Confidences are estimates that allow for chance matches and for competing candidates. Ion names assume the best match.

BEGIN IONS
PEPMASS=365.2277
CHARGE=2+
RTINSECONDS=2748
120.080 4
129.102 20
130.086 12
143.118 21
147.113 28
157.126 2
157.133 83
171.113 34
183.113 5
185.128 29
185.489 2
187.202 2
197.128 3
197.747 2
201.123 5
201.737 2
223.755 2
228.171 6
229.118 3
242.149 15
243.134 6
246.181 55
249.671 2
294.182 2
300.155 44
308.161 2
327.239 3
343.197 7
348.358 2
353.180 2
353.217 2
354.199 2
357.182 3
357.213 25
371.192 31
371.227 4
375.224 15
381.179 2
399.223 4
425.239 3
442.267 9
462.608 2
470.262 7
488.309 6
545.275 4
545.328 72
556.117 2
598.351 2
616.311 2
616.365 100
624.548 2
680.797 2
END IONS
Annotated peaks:
  147.113 y1
  246.181 y2
  375.224 y3
  488.309 y4
  545.328 y5
  616.365 y6
  185.128 b2
  242.149 b3
  129.102 y1-H2O
  130.086 y1-NH3
  228.171 y2-H2O
  357.213 y3-H2O
  598.351 y6-H2O
  157.133 a2
  143.118 GI-CO internal
  171.113 GI internal
  201.123 EV-CO internal
  229.118 EV internal
  243.134 IE internal
  300.155 GIE internal
  371.192 AGIE internal
  399.223 GIEV internal
Candidate sequences: {"LAGIEVK": 0.99}
Elemental formula: C33H60N8O10
Error: -3.3 ppm
Explained intensity: 88%
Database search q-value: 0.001
From protein: Uncharacterized protein (Mp_1g10040, A0AAF6ANH6)
Protein's organism: Marchantia polymorpha
Order taken from the database: none

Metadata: Derived from Marchantia polymorpha. The sample was digested using trypsin. The mass spectrometer used was Orbitrap Exploris 480, with HCD as the fragmentation method.